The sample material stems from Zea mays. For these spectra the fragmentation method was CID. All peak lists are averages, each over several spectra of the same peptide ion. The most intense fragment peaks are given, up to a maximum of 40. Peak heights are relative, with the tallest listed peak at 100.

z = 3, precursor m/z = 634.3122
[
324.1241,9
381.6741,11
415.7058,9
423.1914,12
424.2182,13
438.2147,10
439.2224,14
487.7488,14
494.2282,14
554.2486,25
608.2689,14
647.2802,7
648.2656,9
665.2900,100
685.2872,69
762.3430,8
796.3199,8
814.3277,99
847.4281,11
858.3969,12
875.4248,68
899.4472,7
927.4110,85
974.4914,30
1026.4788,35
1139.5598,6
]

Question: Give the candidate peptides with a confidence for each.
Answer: DHAVANGPIVLEMDTYR (0.99)

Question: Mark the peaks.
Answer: 324.1241 b3 | 381.6741 b8++ | 423.1914 b4 | 438.2147 b9++ | 439.2224 y3 | 487.7488 b10++ | 494.2282 b5 | 554.2486 y4 | 608.2689 b6 | 647.2802 b7-H2O | 648.2656 b7-NH3 | 665.2900 b7 | 685.2872 y5 | 762.3430 b8 | 796.3199 y6-H2O | 814.3277 y6 | 847.4281 a9 | 858.3969 b9-NH3 | 875.4248 b9 | 927.4110 y7 | 974.4914 b10 | 1026.4788 y8 | 1139.5598 y9

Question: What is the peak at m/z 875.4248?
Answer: The m/z 875.4248 peak is b9, meaning the first 9 residues (DHAVANGPI), charge 1+.